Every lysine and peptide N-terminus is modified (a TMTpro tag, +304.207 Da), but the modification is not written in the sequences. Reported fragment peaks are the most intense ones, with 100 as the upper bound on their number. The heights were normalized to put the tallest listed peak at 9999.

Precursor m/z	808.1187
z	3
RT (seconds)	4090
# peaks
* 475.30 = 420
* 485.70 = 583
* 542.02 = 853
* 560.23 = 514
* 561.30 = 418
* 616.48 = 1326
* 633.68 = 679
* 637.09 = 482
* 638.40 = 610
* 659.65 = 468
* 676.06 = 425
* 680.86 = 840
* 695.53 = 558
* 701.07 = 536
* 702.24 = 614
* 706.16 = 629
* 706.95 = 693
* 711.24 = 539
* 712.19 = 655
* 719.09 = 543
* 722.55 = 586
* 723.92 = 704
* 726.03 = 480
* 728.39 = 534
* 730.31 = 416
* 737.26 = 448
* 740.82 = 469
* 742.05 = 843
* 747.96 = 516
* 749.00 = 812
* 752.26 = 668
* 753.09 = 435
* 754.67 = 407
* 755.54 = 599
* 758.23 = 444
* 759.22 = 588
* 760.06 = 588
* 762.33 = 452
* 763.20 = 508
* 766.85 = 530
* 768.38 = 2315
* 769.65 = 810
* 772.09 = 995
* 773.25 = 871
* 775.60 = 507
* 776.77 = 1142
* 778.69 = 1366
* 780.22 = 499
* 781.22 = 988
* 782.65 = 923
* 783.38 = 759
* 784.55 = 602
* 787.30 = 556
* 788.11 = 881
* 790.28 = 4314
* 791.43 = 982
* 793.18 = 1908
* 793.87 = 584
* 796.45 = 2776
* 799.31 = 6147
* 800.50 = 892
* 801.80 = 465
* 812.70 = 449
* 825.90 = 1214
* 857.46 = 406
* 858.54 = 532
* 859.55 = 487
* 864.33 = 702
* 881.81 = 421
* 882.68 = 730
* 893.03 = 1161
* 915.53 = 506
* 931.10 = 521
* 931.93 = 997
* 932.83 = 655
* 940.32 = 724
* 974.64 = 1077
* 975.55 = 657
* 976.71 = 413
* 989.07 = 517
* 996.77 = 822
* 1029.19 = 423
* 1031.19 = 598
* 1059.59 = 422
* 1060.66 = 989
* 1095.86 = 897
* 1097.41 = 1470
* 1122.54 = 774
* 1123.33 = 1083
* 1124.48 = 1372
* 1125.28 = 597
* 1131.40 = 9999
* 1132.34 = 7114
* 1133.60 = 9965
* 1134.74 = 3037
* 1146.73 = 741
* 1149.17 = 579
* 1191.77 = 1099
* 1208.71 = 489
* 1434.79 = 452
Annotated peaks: 475.30: b2, 616.48: y8^2+, 638.40: b3, 680.86: y9^2+, 695.53: b4, 799.31: y7, 800.50: y7 iso1, 858.54: b5, 893.03: y13^2+, 915.53: b6, 974.64: y14^2+, 996.77: b13^2+, 1031.19: y15^2+, 1060.66: b14^2+, 1124.48: b15^2+, 1191.77: b8
Possible sequences: {"GIYGYGFEKPSAIQQR": "99%"}
PTMs: only the fixed ones; Theoretical neutral mass: 2421.3302 Da; Bond coverage: 12 of 15; Measured neutral mass: 2421.334 Da; Residues the ladder does not order: P10-I13

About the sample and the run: The biological material was derived from Drosophila melanogaster. The study maps proteins in proximity to the receptor tyrosine kinase Alk in the Drosophila larval brain by in vivo proximity labelling with BirA*, TurboID and miniTurbo fused to endogenous Alk via CRISPR/Cas9 knock-in. Biotinylated proteins were enriched on streptavidin and quantified by multiplexed TMTpro LC-MS/MS against control brains. Sample conditions: material: larval brain; extract: streptavidin pull-down of biotinylated proteins. The peptides result from digestion with trypsin. Instrument = Orbitrap Fusion Lumos; fragmentation = CID. Fragments were measured at unit resolution, so match them within 0.5 m/z.